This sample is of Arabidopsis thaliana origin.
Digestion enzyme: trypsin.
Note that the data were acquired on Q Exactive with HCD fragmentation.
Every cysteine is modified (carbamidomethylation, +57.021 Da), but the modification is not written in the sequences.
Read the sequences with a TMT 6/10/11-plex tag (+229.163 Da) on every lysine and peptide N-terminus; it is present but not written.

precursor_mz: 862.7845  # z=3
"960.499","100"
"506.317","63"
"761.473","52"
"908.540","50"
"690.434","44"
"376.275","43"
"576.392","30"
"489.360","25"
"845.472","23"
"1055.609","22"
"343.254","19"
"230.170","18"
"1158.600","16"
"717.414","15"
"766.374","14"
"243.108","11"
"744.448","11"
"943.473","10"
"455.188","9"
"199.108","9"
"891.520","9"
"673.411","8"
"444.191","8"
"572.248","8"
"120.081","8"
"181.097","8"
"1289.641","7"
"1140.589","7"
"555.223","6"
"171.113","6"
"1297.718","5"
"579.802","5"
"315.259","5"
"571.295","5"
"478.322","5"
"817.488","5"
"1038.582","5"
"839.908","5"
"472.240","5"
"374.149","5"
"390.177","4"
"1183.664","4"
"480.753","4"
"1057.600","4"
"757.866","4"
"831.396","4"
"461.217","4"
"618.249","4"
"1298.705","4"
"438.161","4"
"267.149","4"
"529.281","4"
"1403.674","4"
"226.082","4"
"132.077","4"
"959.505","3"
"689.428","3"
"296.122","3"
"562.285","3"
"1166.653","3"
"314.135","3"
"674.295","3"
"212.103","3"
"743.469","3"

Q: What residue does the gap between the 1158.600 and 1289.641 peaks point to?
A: Difference 131.041, in line with methionine (M) (residue mass 131.040).

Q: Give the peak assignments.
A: 120.08 (F immonium) | 171.11 (internal PT-CO) | 181.10 (internal PT-H2O) | 199.11 (internal PT) | 212.10 (internal PN) | 230.17 (intact tag) | 243.11 (internal NQ) | 296.12 (internal DPT-H2O) | 314.14 (internal DPT) | 315.26 (a_1) | 343.25 (b_1) | 374.15 (internal MNQ) | 376.28 (y_1) | 390.18 (internal NQF) | 444.19 (internal PTMN) | 455.19 (internal PNQD) | 478.32 (a_2) | 489.36 (y_2) | 506.32 (b_2) | 572.25 (internal PTMNQ) | 576.39 (y_3) | 673.41 (y_4-NH3) | 690.43 (y_4) | 717.41 (b_4) | 744.45 (y_5-NH3) | 761.47 (y_5) | 845.47 (b_5) | 891.52 (y_6-NH3) | 908.54 (y_6) | 943.47 (b_6-NH3) | 960.50 (b_6) | 1038.58 (y_7-NH3) | 1055.61 (y_7) | 1140.59 (b_8-H2O) | 1158.60 (b_8) | 1183.66 (y_8) | 1289.64 (b_9) | 1297.72 (y_9) | 1403.67 (b_10)

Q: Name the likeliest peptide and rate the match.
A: LYPNQDPTMNQFFANSLK
Reliability: firm